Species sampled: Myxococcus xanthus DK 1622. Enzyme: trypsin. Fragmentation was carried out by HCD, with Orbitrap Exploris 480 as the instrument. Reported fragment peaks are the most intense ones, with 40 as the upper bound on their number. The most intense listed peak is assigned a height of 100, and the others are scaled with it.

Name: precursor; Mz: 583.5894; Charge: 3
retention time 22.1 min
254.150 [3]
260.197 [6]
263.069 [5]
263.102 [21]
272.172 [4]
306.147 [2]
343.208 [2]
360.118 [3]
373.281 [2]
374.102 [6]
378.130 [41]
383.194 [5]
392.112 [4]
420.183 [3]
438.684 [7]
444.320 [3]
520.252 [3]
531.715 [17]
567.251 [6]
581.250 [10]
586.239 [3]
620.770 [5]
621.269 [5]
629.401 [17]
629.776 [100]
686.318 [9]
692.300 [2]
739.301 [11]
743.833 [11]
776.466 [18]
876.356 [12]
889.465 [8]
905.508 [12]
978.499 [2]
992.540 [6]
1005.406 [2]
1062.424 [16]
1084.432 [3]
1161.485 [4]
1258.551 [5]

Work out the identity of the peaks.
  254.150 internal-PVG
  263.102 b2
  360.118 b3-H2O
  378.130 b3
  383.194 internal-PVGE
  438.684 y7++
  520.252 internal-PVGEH
  531.715 y9++
  567.251 y4
  581.250 y10++
  620.770 y11-H2O++
  621.269 y11-NH3++
  629.776 y11++
  686.318 y12++
  739.301 y6
  743.833 y13++
  876.356 y7
  1005.406 y8
  1062.424 y9
  1161.485 y10
  1258.551 y11

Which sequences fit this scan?
DFDIPVGEHGDNYDR
Match confidence: firm

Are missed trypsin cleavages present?
No missed cleavages.